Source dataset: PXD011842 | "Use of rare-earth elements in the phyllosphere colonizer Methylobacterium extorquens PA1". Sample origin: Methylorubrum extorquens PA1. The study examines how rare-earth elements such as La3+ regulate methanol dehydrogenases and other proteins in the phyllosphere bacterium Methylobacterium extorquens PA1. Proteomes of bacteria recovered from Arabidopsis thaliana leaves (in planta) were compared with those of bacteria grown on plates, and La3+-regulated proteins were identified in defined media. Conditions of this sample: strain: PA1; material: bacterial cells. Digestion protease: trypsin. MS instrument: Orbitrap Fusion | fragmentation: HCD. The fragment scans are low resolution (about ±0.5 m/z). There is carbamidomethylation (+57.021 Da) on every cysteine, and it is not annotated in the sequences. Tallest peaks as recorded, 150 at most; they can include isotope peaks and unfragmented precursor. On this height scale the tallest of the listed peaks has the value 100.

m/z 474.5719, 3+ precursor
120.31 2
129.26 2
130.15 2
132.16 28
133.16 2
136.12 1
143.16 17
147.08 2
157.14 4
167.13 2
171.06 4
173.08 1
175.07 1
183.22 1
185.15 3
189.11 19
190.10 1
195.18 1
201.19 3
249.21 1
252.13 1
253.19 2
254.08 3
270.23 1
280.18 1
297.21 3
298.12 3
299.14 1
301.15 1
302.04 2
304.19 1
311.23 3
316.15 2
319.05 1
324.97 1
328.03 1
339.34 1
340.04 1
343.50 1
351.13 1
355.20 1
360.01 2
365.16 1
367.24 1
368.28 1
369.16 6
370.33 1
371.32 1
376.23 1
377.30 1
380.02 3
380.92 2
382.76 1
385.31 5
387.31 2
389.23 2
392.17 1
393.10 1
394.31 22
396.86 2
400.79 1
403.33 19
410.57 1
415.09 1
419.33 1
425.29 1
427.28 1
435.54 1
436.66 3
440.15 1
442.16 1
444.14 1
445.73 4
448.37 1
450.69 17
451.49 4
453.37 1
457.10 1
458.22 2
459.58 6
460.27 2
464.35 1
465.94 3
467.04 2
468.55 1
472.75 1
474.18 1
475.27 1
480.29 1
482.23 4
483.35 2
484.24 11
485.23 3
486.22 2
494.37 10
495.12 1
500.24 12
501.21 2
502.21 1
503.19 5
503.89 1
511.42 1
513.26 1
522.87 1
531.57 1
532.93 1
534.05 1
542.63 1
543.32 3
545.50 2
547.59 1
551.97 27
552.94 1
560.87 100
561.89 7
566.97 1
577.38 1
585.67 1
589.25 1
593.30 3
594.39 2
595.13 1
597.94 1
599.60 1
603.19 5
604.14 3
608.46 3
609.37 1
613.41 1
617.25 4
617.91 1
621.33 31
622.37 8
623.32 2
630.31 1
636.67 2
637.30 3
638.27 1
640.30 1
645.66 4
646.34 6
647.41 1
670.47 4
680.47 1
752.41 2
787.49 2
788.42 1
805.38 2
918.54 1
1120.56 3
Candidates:
* RPDDHPSLSDLGL	very high
Modifications: none; Error: -0.6 ppm; Share of listed intensity explained: 57%; Backbone bonds with an ion: 9 of 12; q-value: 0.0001; Protein: DUF1348 family protein (TK0001_2642, A0A2N9APF4); Species: Methylorubrum extorquens
Peak labels: 132.16: y1 +L | 189.11: y2 +G | 254.08: b2 +RP | 369.16: b3 +D | 185.15: b3 2+ | 484.24: b4 +D | 621.33: b5 +H | 311.23: b5 2+ | 403.33: b7 2+ +PS | 503.19: b9 2+ +LS | 1120.56: b10 +D | 560.87: b10 2+ | 603.19: b5-H2O | 394.31: b7-H2O 2+ | 450.69: b8-H2O 2+ | 494.37: b9-H2O 2+ | 551.97: b10-H2O 2+ | 593.30: a5 | 370.33: b3 isotope | 485.23: b4 isotope | 622.37: b5 isotope